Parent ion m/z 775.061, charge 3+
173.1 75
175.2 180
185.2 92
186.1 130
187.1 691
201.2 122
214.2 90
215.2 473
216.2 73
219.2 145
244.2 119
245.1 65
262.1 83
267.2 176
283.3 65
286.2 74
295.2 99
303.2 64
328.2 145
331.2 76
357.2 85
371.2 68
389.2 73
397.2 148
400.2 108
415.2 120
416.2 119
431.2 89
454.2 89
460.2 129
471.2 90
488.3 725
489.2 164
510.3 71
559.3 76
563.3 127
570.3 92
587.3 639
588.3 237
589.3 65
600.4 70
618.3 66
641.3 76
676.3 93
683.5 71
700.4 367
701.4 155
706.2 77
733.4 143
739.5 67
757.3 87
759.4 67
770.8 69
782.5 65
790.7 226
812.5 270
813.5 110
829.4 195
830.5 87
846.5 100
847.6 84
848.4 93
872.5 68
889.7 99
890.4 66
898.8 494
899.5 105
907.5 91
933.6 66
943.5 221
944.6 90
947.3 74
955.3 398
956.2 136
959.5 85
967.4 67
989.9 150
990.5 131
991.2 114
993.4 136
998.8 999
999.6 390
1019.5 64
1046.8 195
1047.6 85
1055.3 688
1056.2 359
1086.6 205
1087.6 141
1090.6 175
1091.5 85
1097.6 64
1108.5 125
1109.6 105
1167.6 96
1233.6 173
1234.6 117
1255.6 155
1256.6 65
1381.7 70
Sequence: N(+0.98)VLSLTDRGEFFNELVGQQR
Confidence: confident, 98%
Runners-up: none
Elemental formula: C101H159N29O34; Backbone bonds with an ion: 15 of 19; Order not shown by the fragments: N1-V2, T6-D7, R8-E10
Labelled peaks: y1 at 175.2, y2 at 303.2, y3 at 431.2, y4 at 488.3, y5 at 587.3, y6 at 700.4, y7 at 829.4, y8 at 943.5, y9 at 1090.6, y13^2 at 790.7, y15^2 at 898.8, y16^2 at 955.3, y17^2 at 998.8, y18^2 at 1055.3, b2 at 215.2, b3 at 328.2, b4 at 415.2, b10 at 1086.6, b11 at 1233.6, b14^2 at 812.5, y2-NH3 at 286.2, y5-NH3 at 570.3, y6-NH3 at 683.5, b4-H2O at 397.2, b5-H2O at 510.3, a2 at 187.1, a8 at 872.5, y4 13C at 489.2, y5 13C at 588.3, y6 13C at 701.4, y7 13C at 830.5, y8 13C at 944.6, b10 13C at 1087.6, y9 13C at 1091.5, b11 13C at 1234.6

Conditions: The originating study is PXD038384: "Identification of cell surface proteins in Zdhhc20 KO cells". Organism(s): Mus musculus. Digestion was done with trypsin. Recorded with HCD fragmentation (instrument: Orbitrap Fusion Lumos). Expect fragment mass errors of up to 0.5 m/z.